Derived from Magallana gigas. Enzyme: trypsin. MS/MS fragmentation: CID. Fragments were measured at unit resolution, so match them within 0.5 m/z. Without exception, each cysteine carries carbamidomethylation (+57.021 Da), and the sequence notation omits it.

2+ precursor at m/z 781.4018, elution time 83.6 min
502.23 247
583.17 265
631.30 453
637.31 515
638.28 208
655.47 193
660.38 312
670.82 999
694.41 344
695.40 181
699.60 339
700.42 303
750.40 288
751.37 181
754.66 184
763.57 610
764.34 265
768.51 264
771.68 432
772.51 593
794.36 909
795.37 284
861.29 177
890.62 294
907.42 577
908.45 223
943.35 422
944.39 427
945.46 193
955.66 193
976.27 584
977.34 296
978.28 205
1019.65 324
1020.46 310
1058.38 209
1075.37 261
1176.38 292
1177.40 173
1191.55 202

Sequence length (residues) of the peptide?
Residue count: 13.

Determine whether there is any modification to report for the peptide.
None.

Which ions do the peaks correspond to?
502.23: y4
631.30: y5 +E
794.36: y6 +Y
907.42: y7 +L
1191.55: y10 +GNL
660.38: y11++ +Q
655.47: b6
768.51: b7 +L
637.31: b6-H2O
750.40: b7-H2O
772.51: precursor-H2O++
795.37: y6 13C
908.45: y7 13C

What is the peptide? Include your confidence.
ELQGNLLYENVNR (0.99)

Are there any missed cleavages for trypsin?
No missed sites.

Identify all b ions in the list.
b6 and b7.